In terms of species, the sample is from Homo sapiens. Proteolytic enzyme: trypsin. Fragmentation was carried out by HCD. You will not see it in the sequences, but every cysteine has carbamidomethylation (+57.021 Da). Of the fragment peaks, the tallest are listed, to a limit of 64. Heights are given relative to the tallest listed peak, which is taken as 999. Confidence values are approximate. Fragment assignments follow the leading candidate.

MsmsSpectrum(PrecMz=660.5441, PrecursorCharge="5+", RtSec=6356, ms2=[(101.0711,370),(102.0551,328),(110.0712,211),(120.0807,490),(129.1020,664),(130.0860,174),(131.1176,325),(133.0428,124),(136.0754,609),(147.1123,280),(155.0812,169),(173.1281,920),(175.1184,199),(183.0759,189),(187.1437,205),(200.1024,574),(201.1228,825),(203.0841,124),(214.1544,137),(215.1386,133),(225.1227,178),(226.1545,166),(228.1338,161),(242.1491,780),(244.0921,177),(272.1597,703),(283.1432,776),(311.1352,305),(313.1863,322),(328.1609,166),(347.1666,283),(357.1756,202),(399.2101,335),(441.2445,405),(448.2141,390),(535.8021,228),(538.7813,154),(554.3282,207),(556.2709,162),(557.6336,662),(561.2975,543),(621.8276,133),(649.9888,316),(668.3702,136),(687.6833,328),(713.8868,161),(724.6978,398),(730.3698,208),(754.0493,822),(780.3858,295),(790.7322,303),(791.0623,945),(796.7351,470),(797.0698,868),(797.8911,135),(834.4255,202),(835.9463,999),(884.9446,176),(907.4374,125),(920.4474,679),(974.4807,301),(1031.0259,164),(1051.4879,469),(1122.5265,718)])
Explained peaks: y1 +K = 147.1123; y8++ = 538.7813; y16++ = 974.4807; y16+++ = 649.9888; y17++ +L = 1031.0259; y17+++ = 687.6833; y18+++ +Q = 730.3698; y19+++ +A = 754.0493; y20+++ +Q = 796.7351; y21+++ +L = 834.4255; b2 +LQ = 242.1491; b3 +A = 313.1863; b4 +Q = 441.2445; b5 +L = 554.3282; b6 +N = 668.3702; y1-H2O = 129.1020; y1-NH3 = 130.0860; b2-NH3 = 225.1227; b7-NH3 = 780.3858; a2 = 214.1544; internal-QAQ = 328.1609; internal-LNE = 357.1756; imm. Q = 101.0711; imm. E = 102.0551; imm. H = 110.0712; imm. Y = 136.0754; y20+++ 13C = 797.0698
ID: LQAQLNELQAQLSQKEQAAEHYKLQMEK with an M+1 precursor
Reliability: 0.90
Molecular formula: C142H233N41O47S
Protein: Nuclear mitotic apparatus protein 1 (NUMA1, Q14980)
Organism: Homo sapiens
Order not fixed by the main ion series: L1-Q2, S13-E20, H21-E27